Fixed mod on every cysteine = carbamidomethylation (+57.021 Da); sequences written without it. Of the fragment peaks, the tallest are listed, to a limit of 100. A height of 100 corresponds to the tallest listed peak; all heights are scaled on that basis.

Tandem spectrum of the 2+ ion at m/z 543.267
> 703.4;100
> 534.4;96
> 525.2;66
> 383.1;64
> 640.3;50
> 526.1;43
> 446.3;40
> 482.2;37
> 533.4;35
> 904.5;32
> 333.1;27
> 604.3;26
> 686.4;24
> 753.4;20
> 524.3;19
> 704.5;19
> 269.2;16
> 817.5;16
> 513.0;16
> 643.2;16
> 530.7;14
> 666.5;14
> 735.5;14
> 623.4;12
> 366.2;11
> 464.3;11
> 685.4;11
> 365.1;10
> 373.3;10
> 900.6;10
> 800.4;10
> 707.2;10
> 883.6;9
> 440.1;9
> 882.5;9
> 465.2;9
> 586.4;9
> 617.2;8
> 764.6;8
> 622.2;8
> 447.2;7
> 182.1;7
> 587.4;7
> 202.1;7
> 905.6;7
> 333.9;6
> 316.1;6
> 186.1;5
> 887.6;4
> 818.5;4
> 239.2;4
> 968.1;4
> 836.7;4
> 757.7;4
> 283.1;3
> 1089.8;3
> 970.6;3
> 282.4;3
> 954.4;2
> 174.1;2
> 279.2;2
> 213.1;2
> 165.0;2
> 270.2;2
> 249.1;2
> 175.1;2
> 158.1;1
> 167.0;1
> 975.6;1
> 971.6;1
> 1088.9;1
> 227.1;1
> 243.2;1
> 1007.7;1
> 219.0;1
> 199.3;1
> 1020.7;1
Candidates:
1. NAFLSAVNSY (confidence 99%)
PTMs: none
Termini: one end was not made by the enzyme
Stretches of unproven order: N1-A2
Fragment annotation: b_7 703.4, p-H2O^2+ 534.4, y_3 383.1, y_6 640.3, b_4 446.3, y_4 482.2, b_5 533.4, b_9 904.5, b_3 333.1, b_6 604.3, b_7-NH3 686.4, y_7 753.4, b_7 isotope 704.5, y_2 269.2, b_8 817.5, y_3-NH3 366.2, y_4-H2O 464.3, b_7-H2O 685.4, y_3-H2O 365.1, y_8 900.6, b_8-NH3 800.4, y_8-H2O 882.5, b_6-H2O 586.4, y_6-H2O 622.2, b_4 isotope 447.2, y_1 182.1, b_9 isotope 905.6, b_3-NH3 316.1, b_2 186.1, b_8 isotope 818.5, y_9-NH3 954.4, a_2 158.1

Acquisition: Sample species: Populus tremula x Populus alba. Experimental condition: strain: INRA 717-1B4; material: leaf; extract: chitin bead affinity pull-down, SDS-PAGE gel slice in-gel tryptic digest. The enzyme used for digestion was trypsin. Instrument of acquisition: LTQ Orbitrap Velos. Fragment masses are of low resolution, good to about 0.5 m/z.